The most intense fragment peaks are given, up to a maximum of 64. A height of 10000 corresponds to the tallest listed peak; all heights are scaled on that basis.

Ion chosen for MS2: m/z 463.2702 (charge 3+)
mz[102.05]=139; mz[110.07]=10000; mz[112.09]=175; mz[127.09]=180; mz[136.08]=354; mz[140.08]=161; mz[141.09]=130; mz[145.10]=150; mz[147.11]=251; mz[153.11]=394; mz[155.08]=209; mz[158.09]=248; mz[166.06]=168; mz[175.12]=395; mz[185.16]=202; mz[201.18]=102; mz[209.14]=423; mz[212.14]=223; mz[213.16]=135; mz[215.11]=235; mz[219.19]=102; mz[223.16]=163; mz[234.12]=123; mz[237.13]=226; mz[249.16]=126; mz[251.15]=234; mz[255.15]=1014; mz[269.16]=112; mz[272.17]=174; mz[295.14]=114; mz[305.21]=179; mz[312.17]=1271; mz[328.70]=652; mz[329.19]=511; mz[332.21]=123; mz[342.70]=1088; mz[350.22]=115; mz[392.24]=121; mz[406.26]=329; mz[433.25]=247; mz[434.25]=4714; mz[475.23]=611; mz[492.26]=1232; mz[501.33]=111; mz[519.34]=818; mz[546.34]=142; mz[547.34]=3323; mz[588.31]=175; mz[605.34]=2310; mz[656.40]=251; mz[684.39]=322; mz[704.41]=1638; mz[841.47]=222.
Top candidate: (itraq8)-ELHVLYGPR
P(correct): 99%
Modifications: an iTRAQ 8-plex tag on the N-terminus
Formula: C57[13C]7H102N17[15N]O16
Calculated mass: 1386.7926 Da
Precursor mass error: -2.8 ppm
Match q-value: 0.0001
Residues the ladder does not order: none
Assignments: {"102.05": "E immonium", "110.07": "H immonium", "112.09": "R-NH3 immonium", "127.09": "GP-CO internal", "136.08": "Y immonium", "155.08": "GP internal", "158.09": "y1-NH3", "175.12": "y1", "185.16": "VL-CO internal", "209.14": "HV-CO internal", "213.16": "VL internal", "223.16": "LH-CO internal", "237.13": "HV internal", "251.15": "LH internal", "255.15": "y2-NH3", "272.17": "y2", "312.17": "y3-NH3", "329.19": "y3", "342.70": "b3^2", "350.22": "LHV internal", "392.24": "b4^2", "406.26": "a1", "434.25": "b1", "475.23": "y4-NH3", "492.26": "y4", "519.34": "a2", "547.34": "b2", "588.31": "y5-NH3", "605.34": "y5", "656.40": "a3", "684.39": "b3", "704.41": "y6", "841.47": "y7"}

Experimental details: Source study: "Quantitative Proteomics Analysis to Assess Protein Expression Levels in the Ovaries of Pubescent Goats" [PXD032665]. Species of origin: Capra hircus. Conditions of this sample: strain: Anhui white goat; material: ovary; itraq mix: prepubertal and pubertal ovaries. The digestion used trypsin. Data acquired on Q Exactive HF.